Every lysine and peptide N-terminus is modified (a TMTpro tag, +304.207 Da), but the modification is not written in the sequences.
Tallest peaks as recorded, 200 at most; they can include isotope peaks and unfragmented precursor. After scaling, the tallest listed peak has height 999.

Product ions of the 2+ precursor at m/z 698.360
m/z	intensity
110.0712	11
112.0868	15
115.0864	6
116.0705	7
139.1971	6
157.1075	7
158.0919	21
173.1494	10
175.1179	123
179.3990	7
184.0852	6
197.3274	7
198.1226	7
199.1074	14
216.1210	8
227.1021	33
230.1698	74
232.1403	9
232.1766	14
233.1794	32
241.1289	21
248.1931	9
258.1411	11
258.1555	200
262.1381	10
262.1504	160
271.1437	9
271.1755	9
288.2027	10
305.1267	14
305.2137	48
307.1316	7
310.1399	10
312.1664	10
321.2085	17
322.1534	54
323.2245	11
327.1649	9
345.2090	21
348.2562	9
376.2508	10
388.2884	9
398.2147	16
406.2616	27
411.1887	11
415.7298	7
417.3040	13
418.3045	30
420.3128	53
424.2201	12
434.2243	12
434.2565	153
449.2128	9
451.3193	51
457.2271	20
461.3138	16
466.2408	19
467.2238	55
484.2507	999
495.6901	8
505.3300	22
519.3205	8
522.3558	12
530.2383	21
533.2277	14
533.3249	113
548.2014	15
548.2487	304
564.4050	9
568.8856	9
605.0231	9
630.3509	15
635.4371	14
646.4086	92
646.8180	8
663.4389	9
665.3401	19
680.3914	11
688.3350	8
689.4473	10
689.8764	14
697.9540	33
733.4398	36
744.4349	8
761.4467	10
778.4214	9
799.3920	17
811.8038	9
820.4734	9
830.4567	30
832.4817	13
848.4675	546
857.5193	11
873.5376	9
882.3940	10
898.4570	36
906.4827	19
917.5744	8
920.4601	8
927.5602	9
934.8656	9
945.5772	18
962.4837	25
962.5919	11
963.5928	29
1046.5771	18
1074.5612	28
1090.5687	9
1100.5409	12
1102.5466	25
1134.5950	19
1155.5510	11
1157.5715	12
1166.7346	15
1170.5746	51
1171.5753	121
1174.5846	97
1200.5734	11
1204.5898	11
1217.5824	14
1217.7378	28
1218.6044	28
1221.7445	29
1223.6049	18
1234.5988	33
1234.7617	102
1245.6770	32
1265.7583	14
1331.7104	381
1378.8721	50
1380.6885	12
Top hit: EVLSDPEM(ox)R
How sure: almost certain
Formula: C52[13C]7H99N13[15N]2O21S | Calculated mass: 1394.7036 Da | Matched intensity: 54% | Source protein: DnaJ homolog subfamily C member 3 (Dnajc3, Q91YW3) | Protein's organism: Mus musculus | Order taken from the database: P6-E7
Assigned peaks:
* 112.09 = R-NH3 immonium
* 157.11 = y1-H2O
* 158.09 = y1-NH3
* 175.12 = y1
* 258.16 = y2-CH4SO
* 305.13 = y2-NH3
* 305.21 = intact tag
* 322.15 = y2
* 406.26 = a1
* 434.26 = b1
* 484.25 = y4-CH4SO
* 505.33 = a2
* 530.24 = y4-H2O
* 533.32 = b2
* 548.25 = y4
* 646.41 = b3
* 733.44 = b4
* 799.39 = y7-CH4SO
* 820.47 = a5
* 830.46 = b5-H2O
* 848.47 = b5
* 898.46 = y8-CH4SO
* 1074.56 = b7

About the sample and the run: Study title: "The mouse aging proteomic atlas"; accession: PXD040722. The sample was prepared from Mus musculus. The sample: strain: C57BL/6J; genotype: wild type; mixed in run: ages 6, 15, 24 and 30 months. Digest: trypsin. The experiment used Orbitrap Fusion Lumos as its mass spectrometer.